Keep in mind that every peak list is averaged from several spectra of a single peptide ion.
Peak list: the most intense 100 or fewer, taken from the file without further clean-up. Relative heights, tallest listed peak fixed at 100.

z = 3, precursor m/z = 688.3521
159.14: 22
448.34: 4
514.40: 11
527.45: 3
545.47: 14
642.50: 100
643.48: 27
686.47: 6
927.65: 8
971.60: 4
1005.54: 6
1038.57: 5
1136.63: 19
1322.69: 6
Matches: {"MGYVQTHGYVWVPPTLSK": "90%"}
Molecular formula: C97H143N23O25S
Calculated monoisotopic mass: 2062.0346 Da
Bonds covered: 5 of 17
Labelled peaks: 448.34 = y4+ | 545.47 = y5+ | 642.50 = y6+ | 927.65 = y8+ | 1136.63 = b10+ | 1322.69 = b11+ | 527.45 = y5-H2O+ | 159.14 = imm. W | 643.48 = y6+ 13C

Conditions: Sample species: Zea mays. Fragmentation by HCD. MS2 resolution: low (0.5 m/z tolerance).